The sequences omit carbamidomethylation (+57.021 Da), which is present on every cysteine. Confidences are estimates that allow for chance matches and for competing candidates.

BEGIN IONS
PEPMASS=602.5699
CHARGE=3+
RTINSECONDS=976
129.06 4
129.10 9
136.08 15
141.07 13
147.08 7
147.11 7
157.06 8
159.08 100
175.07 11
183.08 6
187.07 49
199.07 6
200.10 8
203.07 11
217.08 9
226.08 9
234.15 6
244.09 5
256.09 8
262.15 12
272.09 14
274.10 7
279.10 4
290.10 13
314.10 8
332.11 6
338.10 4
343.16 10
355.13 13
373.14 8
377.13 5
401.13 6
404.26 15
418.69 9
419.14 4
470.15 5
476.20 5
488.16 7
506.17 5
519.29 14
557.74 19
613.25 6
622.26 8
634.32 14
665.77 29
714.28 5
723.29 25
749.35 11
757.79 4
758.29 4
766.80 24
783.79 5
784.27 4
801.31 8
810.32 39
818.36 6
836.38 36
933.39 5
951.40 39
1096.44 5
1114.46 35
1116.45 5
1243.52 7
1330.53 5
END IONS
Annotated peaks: y1-H2O (129.10), immonium Y (136.08), SS-CO internal (147.08), y1 (147.11), SS-H2O internal (157.06), a2 (159.08), SS internal (175.07), b2 (187.07), SE-H2O internal (199.07), SD internal (203.07), SE internal (217.08), b3-H2O (256.09), SSD-H2O internal (272.09), b3 (274.10), YD internal (279.10), SSD internal (290.10), DSE-H2O internal (314.10), DSE internal (332.11), SSDS internal (377.13), y3 (404.26), y7²⁺ (418.69), SDSE internal (419.14), y8²⁺ (476.20), y4 (519.29), y9²⁺ (557.74), y10-H2O²⁺ (613.25), y10²⁺ (622.26), y5 (634.32), y11²⁺ (665.77), y12-H2O²⁺ (714.28), y12²⁺ (723.29), y6 (749.35), y13-H2O²⁺ (757.79), y13-NH3²⁺ (758.29), y13²⁺ (766.80), y14-H2O²⁺ (801.31), y14²⁺ (810.32), y7-H2O (818.36), y7 (836.38), y8-H2O (933.39), y8 (951.40), y9 (1114.46), y11 (1330.53)
Proposed sequence: DASSDSEYDSDDDRTK
Estimated probability: 99%
PTMs: none | Formula: C69H104N20O37 | Calculated monoisotopic mass: 1804.6871 Da | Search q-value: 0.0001 | Taxon: Mus musculus | Residues whose order the peaks leave open: D1-A2, R14-T15

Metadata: The sample was taken from Mus musculus. Streptavidin bead pull-down of biotinylated proteins from TurboID-MFN2 expressing cells; LC-MS/MS on Q Exactive. Sample details: strain: B16F10; material: cells; genotype: stable expression of TurboID-MFN2; extract: streptavidin pull-down of biotinylated proteins. Proteolysis: trypsin. Instrument = Q Exactive; fragmentation = HCD.